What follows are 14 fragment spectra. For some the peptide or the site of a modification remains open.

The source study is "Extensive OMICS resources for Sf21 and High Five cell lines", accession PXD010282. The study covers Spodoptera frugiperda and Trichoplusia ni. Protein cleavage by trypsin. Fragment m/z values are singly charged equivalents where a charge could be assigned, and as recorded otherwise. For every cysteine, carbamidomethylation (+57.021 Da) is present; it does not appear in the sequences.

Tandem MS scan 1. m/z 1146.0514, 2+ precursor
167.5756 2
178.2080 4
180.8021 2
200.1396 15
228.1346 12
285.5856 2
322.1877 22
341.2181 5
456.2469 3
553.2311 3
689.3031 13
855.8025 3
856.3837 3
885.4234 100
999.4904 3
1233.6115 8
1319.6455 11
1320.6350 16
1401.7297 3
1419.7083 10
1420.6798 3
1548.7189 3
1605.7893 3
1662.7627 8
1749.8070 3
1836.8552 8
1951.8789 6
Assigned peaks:
322.1877  y2
689.3031  y5
885.4234  y7
1319.6455  y11
228.1346  b2
341.2181  b3
456.2469  b4
200.1396  a2
First choice: NLLDSSGGEVSSFIPVHDDFR
Assignment confidence: highly likely, 90%
Molecular formula: C100H151N27O35
Calculated mass: 2290.0866 Da
Error: +0.7 ppm
Backbone bonds with an ion: 7 of 20

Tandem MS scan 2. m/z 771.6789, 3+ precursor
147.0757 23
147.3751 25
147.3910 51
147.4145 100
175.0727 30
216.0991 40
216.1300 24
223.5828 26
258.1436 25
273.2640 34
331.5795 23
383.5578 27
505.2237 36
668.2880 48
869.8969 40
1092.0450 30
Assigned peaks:
505.2237  y4
668.2880  y5
175.0727  b2
258.1436  y2-H2O
147.0757  a2
First choice: SSVSSQSQNTNSTSHIYNDEK
Assignment confidence: about even, 60%

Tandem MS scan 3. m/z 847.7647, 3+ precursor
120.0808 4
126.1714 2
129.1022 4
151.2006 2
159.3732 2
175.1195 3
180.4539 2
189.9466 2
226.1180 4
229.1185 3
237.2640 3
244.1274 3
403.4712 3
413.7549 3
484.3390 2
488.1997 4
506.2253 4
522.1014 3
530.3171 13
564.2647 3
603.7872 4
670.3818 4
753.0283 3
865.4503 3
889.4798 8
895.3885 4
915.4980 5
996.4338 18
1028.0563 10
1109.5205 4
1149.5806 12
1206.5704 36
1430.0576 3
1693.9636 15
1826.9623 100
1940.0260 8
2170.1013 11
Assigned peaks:
175.1195  y1
530.3171  y4
865.4503  y15++
1826.9623  y16
1940.0260  y17
1149.5806  y20++
244.1274  b2
488.1997  b4
226.1180  b2-H2O
229.1185  internal EV
First choice: DKEDNLPLTEVSVDDILDAQRR
Assignment confidence: highly likely, 90%
Molecular formula: C106H177N31O41
Calculated mass: 2540.2718 Da
Error: +0.2 ppm
Backbone bonds with an ion: 7 of 21

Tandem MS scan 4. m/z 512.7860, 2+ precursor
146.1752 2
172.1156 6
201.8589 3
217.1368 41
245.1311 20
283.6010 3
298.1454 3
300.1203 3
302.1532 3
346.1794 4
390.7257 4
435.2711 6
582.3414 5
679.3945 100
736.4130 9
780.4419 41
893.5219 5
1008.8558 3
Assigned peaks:
435.2711  y3
582.3414  y4
679.3945  y5
780.4419  y6
390.7257  y6++
893.5219  y7
245.1311  b2
346.1794  b3
217.1368  a2
First choice: MLTPFFIR
Assignment confidence: almost certain, 99%
Molecular formula: C50H77N11O10S
Calculated mass: 1023.5576 Da
Error: -0.1 ppm
Backbone bonds with an ion: 5 of 7

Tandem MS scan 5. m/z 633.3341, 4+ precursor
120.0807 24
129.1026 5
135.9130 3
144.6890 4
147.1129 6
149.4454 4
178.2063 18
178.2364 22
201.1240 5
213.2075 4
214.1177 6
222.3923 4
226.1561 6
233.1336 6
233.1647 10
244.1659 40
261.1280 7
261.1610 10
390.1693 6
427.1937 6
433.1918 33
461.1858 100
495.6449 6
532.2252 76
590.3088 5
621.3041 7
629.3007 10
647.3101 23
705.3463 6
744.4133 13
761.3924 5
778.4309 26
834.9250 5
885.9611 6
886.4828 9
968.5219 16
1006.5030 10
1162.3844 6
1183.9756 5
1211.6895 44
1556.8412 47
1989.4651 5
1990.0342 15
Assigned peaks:
147.1129  y1
244.1659  y2
1211.6895  y10
778.4309  y14++
885.9611  y16++
261.1280  b2
390.1693  b3
647.3101  b6
129.1026  y1-H2O
226.1561  y2-H2O
629.3007  b6-H2O
233.1336  a2
214.1177  internal GGV
First choice: M[Oxidation]LEGVTISQGGVMPHIEHQLLPK
Assignment confidence: highly likely, 90%
Molecular formula: C111H184N30O33S2
Calculated mass: 2529.3084 Da
Error: -0.4 ppm
Backbone bonds with an ion: 8 of 22

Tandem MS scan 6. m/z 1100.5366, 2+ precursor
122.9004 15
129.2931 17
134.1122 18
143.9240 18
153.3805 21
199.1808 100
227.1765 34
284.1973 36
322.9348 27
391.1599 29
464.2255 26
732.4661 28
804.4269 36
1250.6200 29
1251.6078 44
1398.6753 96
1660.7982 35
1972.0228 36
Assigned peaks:
804.4269  y8
1250.6200  y12
227.1765  b2
284.1973  b3
199.1808  a2
First choice: LIGADADFFSEMVVDAAMAVK
Assignment confidence: about even, 60%

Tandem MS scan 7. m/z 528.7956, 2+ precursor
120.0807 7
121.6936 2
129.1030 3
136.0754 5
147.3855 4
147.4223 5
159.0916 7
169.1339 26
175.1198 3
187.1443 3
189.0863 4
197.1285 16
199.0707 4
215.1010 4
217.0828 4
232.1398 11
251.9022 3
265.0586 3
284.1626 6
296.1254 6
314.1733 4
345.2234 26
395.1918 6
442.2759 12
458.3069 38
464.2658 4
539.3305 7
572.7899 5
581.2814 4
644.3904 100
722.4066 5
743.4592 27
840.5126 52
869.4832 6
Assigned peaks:
175.1198  y1
232.1398  y2
345.2234  y3
458.3069  y4
644.3904  y5
743.4592  y6
840.5126  y7
217.0828  b2
199.0707  b2-H2O
296.1254  b3-H2O
395.1918  b4-H2O
189.0863  a2
169.1339  internal PV-CO
197.1285  internal PV
284.1626  internal SPV
159.0916  immonium W
First choice: ESPVWLLGR
Assignment confidence: almost certain, 99%
Molecular formula: C49H77N13O13
Calculated mass: 1055.5764 Da
Error: +0.3 ppm
Backbone bonds with an ion: 7 of 8

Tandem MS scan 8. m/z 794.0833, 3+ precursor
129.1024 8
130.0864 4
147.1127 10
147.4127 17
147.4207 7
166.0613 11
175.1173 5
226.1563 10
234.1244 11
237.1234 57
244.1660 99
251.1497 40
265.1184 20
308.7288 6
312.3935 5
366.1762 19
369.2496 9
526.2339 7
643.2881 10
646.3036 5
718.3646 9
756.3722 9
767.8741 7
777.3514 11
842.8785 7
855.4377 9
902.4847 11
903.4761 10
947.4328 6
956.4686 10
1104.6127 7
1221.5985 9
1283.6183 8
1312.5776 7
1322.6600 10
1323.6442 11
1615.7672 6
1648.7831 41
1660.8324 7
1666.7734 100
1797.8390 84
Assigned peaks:
147.1127  y1
244.1660  y2
251.1497  b2
366.1762  b3
643.2881  b5
756.3722  b6
855.4377  b7
1666.7734  b15
1797.8390  b16
129.1024  y1-H2O
130.0864  y1-NH3
226.1563  y2-H2O
767.8741  b14-H2O++
1648.7831  b15-H2O
947.4328  b17-NH3++
First choice: LHDYNIVHGDLTSSNMLIIPK
Assignment confidence: highly likely, 90%
Molecular formula: C106H170N28O32S
Calculated mass: 2379.2257 Da
Error: +1.0 ppm
Backbone bonds with an ion: 9 of 20

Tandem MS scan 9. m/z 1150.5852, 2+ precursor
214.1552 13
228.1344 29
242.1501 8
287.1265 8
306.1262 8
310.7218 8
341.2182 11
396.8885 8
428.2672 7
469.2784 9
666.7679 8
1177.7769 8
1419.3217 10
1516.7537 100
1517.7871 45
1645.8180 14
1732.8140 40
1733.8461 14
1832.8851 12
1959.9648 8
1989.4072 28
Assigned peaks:
1516.7537  y14
1645.8180  y15
1732.8140  y16
1959.9648  y18
242.1501  b2
341.2182  b3
469.2784  b4
214.1552  a2
228.1344  internal VQ
First choice: QIVQVSEPSGTQTGLWTAQNR
Assignment confidence: highly likely, 90%
Molecular formula: C98H158N30O34
Calculated mass: 2299.1557 Da
Error: +0.1 ppm
Backbone bonds with an ion: 6 of 20

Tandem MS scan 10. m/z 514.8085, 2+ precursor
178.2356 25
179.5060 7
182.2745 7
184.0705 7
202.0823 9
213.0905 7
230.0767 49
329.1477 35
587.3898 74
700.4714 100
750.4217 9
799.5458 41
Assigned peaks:
587.3898  y5
700.4714  y6
799.5458  y7
230.0767  b2
329.1477  b3
202.0823  a2
First choice: NDVLSLLVR
Assignment confidence: highly likely, 90%
Molecular formula: C45H81N13O14
Calculated mass: 1027.6026 Da
Error: -0.1 ppm
Backbone bonds with an ion: 3 of 8

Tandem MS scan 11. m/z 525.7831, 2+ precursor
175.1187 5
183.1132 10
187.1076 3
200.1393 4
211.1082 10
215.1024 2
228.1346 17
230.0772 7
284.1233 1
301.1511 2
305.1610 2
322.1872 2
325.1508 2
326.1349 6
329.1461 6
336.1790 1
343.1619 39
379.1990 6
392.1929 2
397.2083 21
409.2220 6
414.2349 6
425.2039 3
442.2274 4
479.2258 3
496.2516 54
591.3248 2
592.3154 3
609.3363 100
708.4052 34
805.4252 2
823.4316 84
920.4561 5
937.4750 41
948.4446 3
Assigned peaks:
175.1187  y1
322.1872  y2
409.2220  y3
496.2516  y4
609.3363  y5
708.4052  y6
823.4316  y7
937.4750  y8
228.1346  b2
343.1619  b3
442.2274  b4
305.1610  y2-NH3
392.1929  y3-NH3
479.2258  y4-NH3
591.3248  y5-H2O
592.3154  y5-NH3
805.4252  y7-H2O
920.4561  y8-NH3
211.1082  b2-NH3
325.1508  b3-H2O
326.1349  b3-NH3
425.2039  b4-NH3
200.1393  a2
414.2349  a4
187.1076  internal DV-CO
215.1024  internal DV
230.0772  internal ND
329.1461  internal NDV
First choice: LNDVISSFR
Assignment confidence: almost certain, 99%
Molecular formula: C46H75N13O15
Calculated mass: 1049.5506 Da
Error: +1.0 ppm
Backbone bonds with an ion: 8 of 8

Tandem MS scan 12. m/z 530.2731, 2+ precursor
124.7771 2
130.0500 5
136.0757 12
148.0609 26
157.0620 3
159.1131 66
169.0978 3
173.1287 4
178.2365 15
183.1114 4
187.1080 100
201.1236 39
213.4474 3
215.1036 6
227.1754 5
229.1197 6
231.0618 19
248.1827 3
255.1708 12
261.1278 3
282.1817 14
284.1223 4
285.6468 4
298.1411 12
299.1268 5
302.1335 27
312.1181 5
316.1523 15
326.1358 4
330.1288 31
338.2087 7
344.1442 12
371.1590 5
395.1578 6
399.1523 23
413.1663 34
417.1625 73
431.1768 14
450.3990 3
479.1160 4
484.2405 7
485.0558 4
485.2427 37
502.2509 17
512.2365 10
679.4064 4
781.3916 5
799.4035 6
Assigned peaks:
148.0609  y1
338.2087  b3
485.2427  b4
799.4035  b7
130.0500  y1-H2O
781.3916  b7-H2O
First choice: [Gln->pyro-Glu]-QLLM[Oxidation]LNSLE
Assignment confidence: highly likely, 90%
Molecular formula: C46H78N10O16S
Calculated mass: 1058.5318 Da
Error: -0.1 ppm
Backbone bonds with an ion: 4 of 8

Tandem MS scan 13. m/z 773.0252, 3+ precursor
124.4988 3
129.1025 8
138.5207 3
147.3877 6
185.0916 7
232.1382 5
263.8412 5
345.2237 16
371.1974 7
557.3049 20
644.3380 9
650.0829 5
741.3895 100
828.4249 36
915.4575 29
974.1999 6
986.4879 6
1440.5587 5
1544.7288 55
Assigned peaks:
232.1382  y2
345.2237  y3
557.3049  y5
644.3380  y6
741.3895  y7
371.1974  y7++
828.4249  y8
915.4575  y9
986.4879  y10
185.0916  internal PS
First choice: GKPSPISEMSDSDASSPSPDLGR
Assignment confidence: highly likely, 90%
Molecular formula: C94H153N27O39S
Calculated mass: 2316.0540 Da
Error: -0.1 ppm
Backbone bonds with an ion: 8 of 22

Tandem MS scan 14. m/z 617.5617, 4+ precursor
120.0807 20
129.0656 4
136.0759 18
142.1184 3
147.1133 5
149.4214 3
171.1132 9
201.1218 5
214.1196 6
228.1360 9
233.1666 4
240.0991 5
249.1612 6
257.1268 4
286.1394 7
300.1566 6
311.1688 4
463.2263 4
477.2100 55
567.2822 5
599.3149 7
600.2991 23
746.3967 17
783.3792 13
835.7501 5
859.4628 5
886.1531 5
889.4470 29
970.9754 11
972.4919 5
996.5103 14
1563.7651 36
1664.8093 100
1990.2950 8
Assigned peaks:
147.1133  y1
859.4628  y8
996.5103  y9
567.2822  y10++
1563.7651  y14
1664.8093  y15
889.4470  y16++
970.9754  y17++
129.0656  b2
228.1360  b3
171.1132  internal AV
286.1394  internal VAD
300.1566  internal ADL
136.0759  immonium Y
First choice: GAVADLYLTGEMLHHDVLDAAQK
Assignment confidence: highly likely, 90%
Molecular formula: C108H171N29O35S
Calculated mass: 2466.2213 Da
Error: -1.5 ppm
Backbone bonds with an ion: 10 of 22